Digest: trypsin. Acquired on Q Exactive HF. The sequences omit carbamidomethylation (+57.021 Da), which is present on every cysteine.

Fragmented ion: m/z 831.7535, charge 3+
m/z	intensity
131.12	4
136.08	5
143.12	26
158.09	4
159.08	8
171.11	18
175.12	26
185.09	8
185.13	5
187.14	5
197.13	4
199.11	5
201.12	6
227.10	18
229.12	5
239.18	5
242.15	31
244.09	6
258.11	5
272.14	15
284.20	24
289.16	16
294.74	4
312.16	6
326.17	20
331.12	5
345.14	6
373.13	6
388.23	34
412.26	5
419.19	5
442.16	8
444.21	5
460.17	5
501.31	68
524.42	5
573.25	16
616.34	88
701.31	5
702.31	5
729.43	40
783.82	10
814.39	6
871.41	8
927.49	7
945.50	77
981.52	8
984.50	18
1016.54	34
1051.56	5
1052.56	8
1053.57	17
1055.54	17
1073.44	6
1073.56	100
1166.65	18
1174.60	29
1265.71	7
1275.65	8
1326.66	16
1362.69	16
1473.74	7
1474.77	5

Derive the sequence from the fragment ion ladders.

A precursor at m/z 831.7535 with charge 3+ means a neutral mass of 2492.239 Da.

We read the y series from the C-terminus, starting from water plus a proton (19.018):
y1 175.12: +156.10 = R
y2 289.16: +114.04 = N
y3 388.23: +99.07 = V
y4 501.31: +113.08 = L/I
y5 616.34: +115.03 = D
y6 729.43: +113.09 = L/I
y8 945.50: +216.07 = perhaps D + T, or E + S (order unknown)
y9 1016.54: +71.04 = A
y10 1073.56: +57.02 = G
y11 1174.60: +101.04 = T
y12 1275.65: +101.05 = T
y13 1362.69: +87.04 = S
From the last y ion up to MH+: 1130.56 = a gap, not read here

Reading the b ions from the N-terminus, with a proton (1.007) as the start:
b2 171.11: +170.10 = perhaps A + V, or G + L/I (order unknown)
b3 284.20: +113.09 = L/I
b4 412.26: +128.06 = Q
b ion 871.41: +459.15 = a gap, not read here
b ion 984.50: +113.09 = L/I

Given the precursor mass, the b ion at 984.50 and the y ion at 1362.69 break bonds that are 147.06 apart: F

Partial sequence: [170.10]LQ[459.15]LFSTTGA[216.07]LDLVNR. Leu and Ile weigh the same, so both are written L.

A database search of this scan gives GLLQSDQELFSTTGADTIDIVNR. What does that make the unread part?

GL accounts for the 170.10 gap (calc. 170.106).
SDQE accounts for the 459.15 gap (calc. 459.160).
DT accounts for the 216.07 gap (calc. 216.075).
Its calculated mass is 2492.239 Da, and the precursor gives 2492.239.

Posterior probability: 0.99
Ion assignments: 143.12 is a2 | 158.09 is y1-NH3 | 159.08 is TG internal | 171.11 is b2 | 175.12 is y1 | 201.12 is ID-CO internal | 229.12 is ID internal | 242.15 is LQ internal | 244.09 is DQ internal | 258.11 is QE internal | 272.14 is y2-NH3 | 284.20 is b3 | 289.16 is y2 | 331.12 is QSD internal | 345.14 is TGAD internal | 373.13 is DQE internal | 388.23 is y3 | 412.26 is b4 | 444.21 is LQSD internal | 460.17 is SDQE internal | 501.31 is y4 | 616.34 is y5 | 729.43 is y6 | 871.41 is b8 | 927.49 is y8-H2O | 945.50 is y8 | 984.50 is b9 | 1016.54 is y9 | 1055.54 is y10-H2O | 1073.56 is y10 | 1174.60 is y11 | 1275.65 is y12 | 1362.69 is y13